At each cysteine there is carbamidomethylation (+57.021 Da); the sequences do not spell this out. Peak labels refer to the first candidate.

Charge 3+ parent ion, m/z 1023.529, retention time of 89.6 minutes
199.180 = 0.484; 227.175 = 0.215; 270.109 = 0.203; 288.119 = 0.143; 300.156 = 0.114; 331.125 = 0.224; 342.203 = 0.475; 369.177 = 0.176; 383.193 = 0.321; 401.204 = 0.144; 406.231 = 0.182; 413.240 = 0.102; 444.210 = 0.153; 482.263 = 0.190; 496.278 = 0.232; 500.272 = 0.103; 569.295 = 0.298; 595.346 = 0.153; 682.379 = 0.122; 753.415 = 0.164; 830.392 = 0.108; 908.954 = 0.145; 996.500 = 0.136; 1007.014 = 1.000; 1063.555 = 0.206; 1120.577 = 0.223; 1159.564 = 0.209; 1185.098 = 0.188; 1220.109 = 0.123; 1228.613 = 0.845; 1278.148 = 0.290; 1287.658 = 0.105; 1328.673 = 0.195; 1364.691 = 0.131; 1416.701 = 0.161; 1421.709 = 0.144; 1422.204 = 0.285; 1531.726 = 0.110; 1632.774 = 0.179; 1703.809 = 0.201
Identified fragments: y4 = 406.231 | y5 +Y = 569.295 | y6 +I = 682.379 | y7 +A = 753.415 | y9 +NE = 996.500 | y10 +Y = 1159.564 | y11 +K = 1287.658 | y12 +E = 1416.701 | y13 +D = 1531.726 | y14 +T = 1632.774 | y15 +A = 1703.809 | y16 2+ +L = 908.954 | y18 2+ +PV = 1007.014 | y19 2+ +L = 1063.555 | y20 2+ +N = 1120.577 | y21 2+ +E = 1185.098 | y22 2+ +S = 1228.613 | y23 2+ +V = 1278.148 | y24 2+ +T = 1328.673 | y26 2+ +DA = 1421.709 | b2 +IL = 227.175 | b3 +D = 342.203 | b4 +A = 413.240 | y22-NH3 2+ = 1220.109 | b5-H2O = 496.278 | b6-H2O = 595.346 | a2 = 199.180 | int. DAT-H2O = 270.109 | int. DAT = 288.119 | int. LDA = 300.156 | int. SEN = 331.125 | int. LDAT = 401.204 | int. SENL = 444.210 | y26 2+ isotope = 1422.204
Proposed peptide: ILDATVSENLPVLATDEKYNEAIYSTAK
Confidence in the match: 0.99
Competing matches: none in contention
Chemical formula: C136H218N32O48; Calculated mass: 3067.5601 Da; Share of listed intensity explained: 89%; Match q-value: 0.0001; From protein: TPM domain-containing protein (KIW84_064017, A0A9D4WBK9); Species: Pisum sativum

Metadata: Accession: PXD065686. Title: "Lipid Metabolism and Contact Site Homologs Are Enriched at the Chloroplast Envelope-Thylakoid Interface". Taxonomy: Lathyrus oleraceus. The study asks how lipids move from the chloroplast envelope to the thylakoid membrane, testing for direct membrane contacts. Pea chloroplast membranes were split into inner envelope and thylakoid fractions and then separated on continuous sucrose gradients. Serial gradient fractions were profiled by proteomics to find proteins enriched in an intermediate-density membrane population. Sample conditions: material: chloroplast membrane fraction; extract: sucrose gradient membrane fraction, in-gel tryptic digest. Enzymatic digestion was performed using trypsin. Recorded on Orbitrap Eclipse.